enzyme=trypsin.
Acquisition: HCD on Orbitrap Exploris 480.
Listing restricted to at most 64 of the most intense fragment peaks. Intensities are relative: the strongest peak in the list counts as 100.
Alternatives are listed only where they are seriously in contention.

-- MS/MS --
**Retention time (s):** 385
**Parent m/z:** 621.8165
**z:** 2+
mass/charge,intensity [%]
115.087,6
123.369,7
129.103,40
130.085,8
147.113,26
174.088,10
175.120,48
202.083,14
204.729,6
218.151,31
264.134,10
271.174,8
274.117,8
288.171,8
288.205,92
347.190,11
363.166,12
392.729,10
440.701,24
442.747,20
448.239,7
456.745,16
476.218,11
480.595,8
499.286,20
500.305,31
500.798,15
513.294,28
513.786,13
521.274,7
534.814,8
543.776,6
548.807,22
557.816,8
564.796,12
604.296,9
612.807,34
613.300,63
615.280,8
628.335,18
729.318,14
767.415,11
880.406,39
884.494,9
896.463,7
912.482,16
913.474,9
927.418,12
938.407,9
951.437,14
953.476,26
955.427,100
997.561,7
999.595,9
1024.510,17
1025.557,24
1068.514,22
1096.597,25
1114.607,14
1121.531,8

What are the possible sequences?
NSAGERNPELR 99%

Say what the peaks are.
174.088 [a2], 175.120 [y1], 202.083 [b2], 271.174 [y2-NH3], 288.205 [y2], 392.729 [y6++], 448.239 [y7-H2O++], 521.274 [y9++], 564.796 [y10++], 612.807 [precursor-H2O++], 613.300 [precursor-NH3++], 615.280 [b6], 628.335 [y5], 729.318 [b7], 767.415 [y6-NH3], 896.463 [y7-NH3], 913.474 [y7], 938.407 [b9-NH3], 953.476 [y8-NH3], 955.427 [b9], 1024.510 [y9-NH3], 1068.514 [b10]

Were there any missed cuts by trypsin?
The number of missed sites is 1: after R6.